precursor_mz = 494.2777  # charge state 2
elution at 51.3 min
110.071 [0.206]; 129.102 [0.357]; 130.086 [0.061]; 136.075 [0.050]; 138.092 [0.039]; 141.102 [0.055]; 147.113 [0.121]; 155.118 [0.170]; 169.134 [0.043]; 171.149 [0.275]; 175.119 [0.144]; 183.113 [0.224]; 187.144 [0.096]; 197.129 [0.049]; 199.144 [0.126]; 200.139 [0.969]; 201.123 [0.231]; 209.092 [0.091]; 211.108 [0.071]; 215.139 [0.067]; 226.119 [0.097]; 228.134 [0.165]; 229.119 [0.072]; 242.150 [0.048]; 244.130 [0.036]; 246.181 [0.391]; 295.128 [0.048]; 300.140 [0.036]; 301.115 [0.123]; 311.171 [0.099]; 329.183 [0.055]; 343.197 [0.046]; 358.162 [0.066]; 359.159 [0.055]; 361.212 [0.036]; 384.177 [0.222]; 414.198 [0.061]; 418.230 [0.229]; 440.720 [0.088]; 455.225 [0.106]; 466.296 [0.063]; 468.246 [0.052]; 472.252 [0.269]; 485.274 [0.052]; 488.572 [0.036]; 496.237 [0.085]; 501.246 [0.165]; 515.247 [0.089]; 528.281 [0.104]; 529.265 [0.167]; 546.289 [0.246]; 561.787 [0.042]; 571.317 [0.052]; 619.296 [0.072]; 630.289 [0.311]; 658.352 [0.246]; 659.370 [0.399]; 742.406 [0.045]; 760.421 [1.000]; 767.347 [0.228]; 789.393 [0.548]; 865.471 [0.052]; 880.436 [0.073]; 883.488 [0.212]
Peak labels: 129.10 [y1-H2O] | 130.09 [y1-NH3] | 147.11 [y1] | 187.14 [int. LT-CO] | 197.13 [int. LT-H2O] | 200.14 [a2] | 211.11 [b2-NH3] | 215.14 [int. LT] | 228.13 [b2] | 242.15 [int. LQ] | 246.18 [y2] | 301.12 [int. QGD] | 311.17 [b3-H2O] | 329.18 [b3] | 343.20 [y3-H2O] | 361.21 [y3] | 414.20 [int. LQGD] | 418.23 [y4] | 485.27 [p-H2O++] | 528.28 [y5-H2O] | 529.27 [y5-NH3] | 546.29 [y5] | 659.37 [y6] | 742.41 [y7-H2O] | 760.42 [y7]
Rank 1: NLTLQGDVK 0.99
PTMs: none
Calculated monoisotopic mass: 986.5397 Da
Error: +1.2 ppm
Matched intensity: 50%
Cleavages seen: 7 of 8
Specificity: one end was not made by the enzyme
Residues whose order the peaks leave open: N1-L2

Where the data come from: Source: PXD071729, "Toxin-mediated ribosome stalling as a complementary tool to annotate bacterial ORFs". Species sampled: Mycobacterium tuberculosis H37Rv. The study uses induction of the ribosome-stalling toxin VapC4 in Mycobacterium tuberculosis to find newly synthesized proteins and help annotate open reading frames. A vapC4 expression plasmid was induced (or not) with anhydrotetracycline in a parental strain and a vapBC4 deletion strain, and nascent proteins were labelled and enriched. Peptides were produced with trypsin as the protease. Instrument used: Orbitrap Eclipse.